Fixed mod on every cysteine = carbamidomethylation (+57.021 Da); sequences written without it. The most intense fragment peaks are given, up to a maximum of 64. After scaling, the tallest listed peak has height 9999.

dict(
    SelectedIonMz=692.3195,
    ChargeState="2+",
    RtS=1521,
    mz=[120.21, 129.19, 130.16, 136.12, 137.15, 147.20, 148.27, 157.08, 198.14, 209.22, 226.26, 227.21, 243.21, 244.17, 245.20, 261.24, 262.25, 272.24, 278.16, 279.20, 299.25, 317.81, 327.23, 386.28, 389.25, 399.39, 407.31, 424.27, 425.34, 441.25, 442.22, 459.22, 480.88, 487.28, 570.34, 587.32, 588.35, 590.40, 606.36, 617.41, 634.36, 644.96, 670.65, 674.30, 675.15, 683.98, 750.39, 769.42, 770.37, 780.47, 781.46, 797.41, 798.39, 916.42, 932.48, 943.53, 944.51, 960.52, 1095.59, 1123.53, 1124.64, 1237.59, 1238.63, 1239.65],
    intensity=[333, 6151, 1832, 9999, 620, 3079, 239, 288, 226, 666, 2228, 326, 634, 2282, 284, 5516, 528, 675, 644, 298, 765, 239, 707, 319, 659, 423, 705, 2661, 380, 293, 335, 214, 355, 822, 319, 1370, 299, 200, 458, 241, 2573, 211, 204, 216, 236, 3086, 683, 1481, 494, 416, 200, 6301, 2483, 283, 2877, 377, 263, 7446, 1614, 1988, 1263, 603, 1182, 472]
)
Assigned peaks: nothing assigned
ID: RDNTFYYYNK (60%)
Observed mass: 1382.624 Da

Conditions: The sample: run type: standard. The experiment used HCD for fragmentation. Origin: chemical peptide synthesis.